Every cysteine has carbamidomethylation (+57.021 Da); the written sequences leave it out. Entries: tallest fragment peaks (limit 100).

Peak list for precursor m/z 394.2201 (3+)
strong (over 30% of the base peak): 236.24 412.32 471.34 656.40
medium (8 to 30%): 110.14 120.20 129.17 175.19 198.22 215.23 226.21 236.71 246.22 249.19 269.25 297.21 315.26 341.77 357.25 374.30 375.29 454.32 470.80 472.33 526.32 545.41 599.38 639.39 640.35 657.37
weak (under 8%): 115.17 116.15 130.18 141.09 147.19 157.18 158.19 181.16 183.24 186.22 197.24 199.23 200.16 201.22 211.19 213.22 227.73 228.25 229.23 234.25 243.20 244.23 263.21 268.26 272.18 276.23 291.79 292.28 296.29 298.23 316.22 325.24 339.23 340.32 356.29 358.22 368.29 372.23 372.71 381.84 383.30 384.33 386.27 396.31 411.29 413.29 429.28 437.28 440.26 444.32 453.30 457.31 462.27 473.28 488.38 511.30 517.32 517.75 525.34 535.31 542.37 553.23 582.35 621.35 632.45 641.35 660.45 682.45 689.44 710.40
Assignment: KADPLGGAPQAR
Match confidence: 99%
Theoretical neutral mass: 1179.6360 Da | Share of listed intensity explained: 46% | Backbone bonds with an ion: 9 of 11 | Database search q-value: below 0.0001 | Protein match: Small ribosomal subunit protein uS12 (rps12, A9A466) | Location: 38-49 | Species: Nitrosopumilus maritimus | Neutral mass: 1179.638 Da | Residues whose order the peaks leave open: K1-D3
Marked peaks: y1+ at 175.19 | y4++ at 236.24 | y2+ at 246.22 | b3-H2O+ at 297.21 | b3+ at 315.26 | y3-NH3+ at 357.25 | y3-NH3+ 13C at 358.22 | y3+ at 374.30 | b4+ at 412.32 | b4+ 13C at 413.29 | y4-NH3+ at 454.32 | y4+ at 471.34 | y4+ 13C at 472.33 | y5+ at 542.37 | y6+ at 599.38 | b7+ at 639.39 | y7+ at 656.40 | y7+ 13C at 657.37 | b8+ at 710.40

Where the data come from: The sample originates from Nitrosopumilus maritimus SCM1. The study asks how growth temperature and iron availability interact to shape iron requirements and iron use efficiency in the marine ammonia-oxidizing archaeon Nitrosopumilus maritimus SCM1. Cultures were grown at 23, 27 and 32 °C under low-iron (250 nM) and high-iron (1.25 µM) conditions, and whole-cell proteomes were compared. Sample conditions: strain: SCM1; material: whole cells; medium: trace metal clean medium with 1 mM ammonia. The digest was prepared with trypsin. Source instrument: Orbitrap Fusion. Low-resolution MS/MS; allow 0.5 m/z on fragment masses.